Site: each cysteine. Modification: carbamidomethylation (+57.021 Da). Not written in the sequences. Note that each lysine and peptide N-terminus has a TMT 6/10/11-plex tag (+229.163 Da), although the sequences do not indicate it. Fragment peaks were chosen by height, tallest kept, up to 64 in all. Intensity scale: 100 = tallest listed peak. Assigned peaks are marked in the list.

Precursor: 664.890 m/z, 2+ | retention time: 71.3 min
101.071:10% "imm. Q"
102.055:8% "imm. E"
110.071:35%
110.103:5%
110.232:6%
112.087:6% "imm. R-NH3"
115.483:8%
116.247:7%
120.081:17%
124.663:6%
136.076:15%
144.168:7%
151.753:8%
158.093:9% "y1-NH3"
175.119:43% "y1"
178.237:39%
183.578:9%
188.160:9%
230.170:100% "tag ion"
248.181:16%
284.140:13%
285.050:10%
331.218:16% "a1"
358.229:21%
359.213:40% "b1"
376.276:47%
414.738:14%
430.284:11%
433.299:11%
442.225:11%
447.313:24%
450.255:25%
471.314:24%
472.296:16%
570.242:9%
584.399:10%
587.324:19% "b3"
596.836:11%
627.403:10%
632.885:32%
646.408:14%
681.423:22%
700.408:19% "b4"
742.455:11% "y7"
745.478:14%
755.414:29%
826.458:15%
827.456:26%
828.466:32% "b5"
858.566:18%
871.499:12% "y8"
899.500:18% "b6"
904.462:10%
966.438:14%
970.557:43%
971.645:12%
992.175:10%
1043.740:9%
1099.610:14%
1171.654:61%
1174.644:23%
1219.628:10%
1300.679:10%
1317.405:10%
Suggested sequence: EVELQAALAR - 99%
Modified residues: only the fixed ones
Monoisotopic mass: 1327.7663 Da
Matched intensity: 29%
Species: Felis catus

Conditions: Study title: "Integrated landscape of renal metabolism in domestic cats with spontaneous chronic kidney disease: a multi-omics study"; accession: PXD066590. Species sampled: Felis catus. Sample details: material: kidney medulla. The digestion used trypsin. Which instrument? Orbitrap Fusion Lumos.